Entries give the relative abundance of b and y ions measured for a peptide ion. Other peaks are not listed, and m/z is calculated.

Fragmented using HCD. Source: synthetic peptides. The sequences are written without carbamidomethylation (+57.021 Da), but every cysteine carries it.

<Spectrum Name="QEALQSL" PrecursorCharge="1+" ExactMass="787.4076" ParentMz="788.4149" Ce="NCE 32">
<mz>132.10 219.13 258.11 329.15 347.19 442.23 570.29 657.32</mz>
<intensity>12 4 49 100 13 25 8 5</intensity>
<ann>"y1+" "y2+" "b2+" "b3+" "y3+" "b4+" "b5+" "b6+"</ann>
</Spectrum>

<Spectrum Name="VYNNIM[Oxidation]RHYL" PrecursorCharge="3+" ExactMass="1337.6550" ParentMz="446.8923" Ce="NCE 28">
<mz>132.10 263.14 295.17 368.18 424.73 432.22 481.75 522.76 538.77 620.30 735.36 848.44 962.49</mz>
<intensity>9 6 13 4 3 3 10 6 54 100 12 7 5</intensity>
<ann>"y1+" "b2+" "y2+" "y5++" "y6++" "y3+" "y7++" "b8++" "y8++" "y9++" "y5+" "y6+" "y7+"</ann>
</Spectrum>

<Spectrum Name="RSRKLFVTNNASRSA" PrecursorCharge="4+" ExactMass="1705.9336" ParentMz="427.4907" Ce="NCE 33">
<mz>177.09 244.14 246.13 264.67 296.52 321.21 330.21 333.19 368.22 394.75 400.24 406.24 420.22 444.28 491.26 494.81 551.83 605.30 608.85 719.34</mz>
<intensity>4 3 2 2 1 10 3 20 2 14 2 1 100 19 34 14 65 13 34 2</intensity>
<ann>"y2+" "b2+" "y5++" "b4++" "b7+++" "b5++" "b8+++" "y3+" "b9+++" "b6++" "b3+" "b10+++" "y4+" "b7++" "y5+" "b8++" "b9++" "y6+" "b10++" "y7+"</ann>
</Spectrum>